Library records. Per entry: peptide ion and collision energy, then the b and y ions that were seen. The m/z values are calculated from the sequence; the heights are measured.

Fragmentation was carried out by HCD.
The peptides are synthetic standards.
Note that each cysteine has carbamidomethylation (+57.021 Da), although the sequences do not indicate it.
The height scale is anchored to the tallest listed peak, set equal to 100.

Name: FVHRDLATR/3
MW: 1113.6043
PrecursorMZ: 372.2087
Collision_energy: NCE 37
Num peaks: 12
175.12 81 y1
247.14 3 b2
276.17 17 y2
328.17 2 b5^2+
347.20 28 y3
366.21 27 y6^2+
384.20 1 b3
434.74 100 y7^2+
460.29 63 y4
484.28 36 y8^2+
575.31 50 y5
655.33 3 b5

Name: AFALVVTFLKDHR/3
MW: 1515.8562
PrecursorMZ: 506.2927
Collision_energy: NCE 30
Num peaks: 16
175.12 11 y1
219.11 77 b2
290.15 28 b3
312.18 97 y2
427.20 10 y3
458.75 15 y7^2+
508.29 34 y8^2+
555.30 14 y4
557.82 51 y9^2+
614.36 43 y10^2+
649.88 100 y11^2+
668.38 13 y5
723.42 11 y12^2+
815.45 14 y6
916.50 34 y7
1015.57 18 y8

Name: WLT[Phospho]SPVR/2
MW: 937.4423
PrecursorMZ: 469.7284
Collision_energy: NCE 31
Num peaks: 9
175.12 29 y1
274.19 4 y2
300.17 17 b2
371.24 64 y3
376.69 1 y6^2+
458.27 100 y4
481.18 7 b3
639.29 6 y5
752.37 4 y6

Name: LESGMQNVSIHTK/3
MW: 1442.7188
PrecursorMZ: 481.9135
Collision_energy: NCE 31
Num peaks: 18
147.11 55 y1
243.13 35 b2
248.16 18 y2
385.22 38 y3
387.19 8 b4
463.76 6 y8^2+
498.30 13 y4
518.23 13 b5
529.28 10 y9^2+
557.79 8 y10^2+
585.34 100 y5
601.30 19 y11^2+
646.29 7 b6
665.82 12 y12^2+
684.40 19 y6
760.33 6 b7
798.45 34 y7
926.51 14 y8

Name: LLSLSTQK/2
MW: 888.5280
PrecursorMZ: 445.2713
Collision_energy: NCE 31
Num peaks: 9
147.11 7 y1
227.18 22 b2
275.17 10 y2
314.21 3 b3
376.22 11 y3
463.25 20 y4
576.34 10 y5
663.37 100 y6
776.45 20 y7

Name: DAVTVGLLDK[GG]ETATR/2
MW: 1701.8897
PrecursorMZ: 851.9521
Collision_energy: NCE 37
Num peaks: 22
175.12 12 y1
187.07 43 b2
276.17 6 y2
286.14 29 b3
347.20 8 y3
387.19 25 b4
448.25 20 y4
467.73 1 y7^2+
486.26 2 b5
524.28 4 y8^2+
543.28 5 b6
577.29 12 y5
580.82 2 y9^2+
609.33 2 y10^2+
656.36 1 b7
819.43 55 y6
934.46 38 y7
1047.54 41 y8
1160.63 18 y9
1217.65 100 y10
1316.72 28 y11
1417.76 25 y12

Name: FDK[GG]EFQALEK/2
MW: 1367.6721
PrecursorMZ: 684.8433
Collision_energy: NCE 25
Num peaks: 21
147.11 21 y1
263.10 8 b2
276.16 28 y2
389.24 19 y3
460.28 32 y4
490.73 2 b7^2+
505.24 37 b3
547.27 2 b8^2+
553.80 100 y8^2+
588.34 22 y5
611.31 43 y9^2+
634.28 26 b4
735.40 57 y6
781.35 10 b5
864.45 67 y7
909.41 13 b6
980.45 12 b7
1093.53 16 b8
1106.58 20 y8
1221.61 10 y9
1222.57 19 b9

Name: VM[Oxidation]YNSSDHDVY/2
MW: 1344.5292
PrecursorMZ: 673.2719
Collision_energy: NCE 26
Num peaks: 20
182.08 15 y1
247.11 55 b2
281.15 5 y2
410.17 11 b3
475.69 1 b8^2+
524.22 5 b4
533.20 51 b9^2+
550.22 2 y9^2+
582.73 32 b10^2+
611.25 2 b5
623.74 16 y10^2+
648.26 4 y5
735.29 9 y6
813.31 1 b7
822.33 17 y7
936.37 24 y8
1065.39 10 b9
1099.43 100 y9
1164.46 8 b10
1246.47 8 y10

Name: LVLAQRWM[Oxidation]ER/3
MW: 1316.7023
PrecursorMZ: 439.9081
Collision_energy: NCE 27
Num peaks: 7
175.12 3 y1
213.16 11 b2
461.22 4 y6^2+
496.74 15 y7^2+
553.28 100 y8^2+
602.82 18 y9^2+
637.28 2 y4

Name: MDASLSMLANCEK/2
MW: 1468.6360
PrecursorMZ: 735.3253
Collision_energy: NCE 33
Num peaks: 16
147.11 35 y1
247.07 100 b2
276.16 7 y2
318.11 30 b3
405.14 15 b4
436.19 22 y3
550.23 35 y4
621.27 65 y5
734.35 40 y6
849.38 8 b8
865.39 33 y7
952.42 71 y8
1065.51 24 y9
1152.54 18 y10
1223.58 11 y11
1338.60 7 y12

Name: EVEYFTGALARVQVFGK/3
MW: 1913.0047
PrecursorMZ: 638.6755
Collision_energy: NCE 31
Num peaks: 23
147.11 10 y1
176.10 2 y3^2+
204.13 24 y2
229.12 24 b2
351.20 30 y3
358.16 10 b3
450.27 9 y4
452.77 2 y8^2+
509.31 7 y9^2+
544.83 8 y10^2+
573.34 45 y11^2+
578.33 3 y5
623.87 88 y12^2+
677.40 4 y6
697.40 100 y13^2+
778.93 45 y14^2+
833.50 4 y7
843.45 46 y15^2+
904.54 8 y8
1017.62 9 y9
1088.66 1 y10
1145.68 13 y11
1246.73 11 y12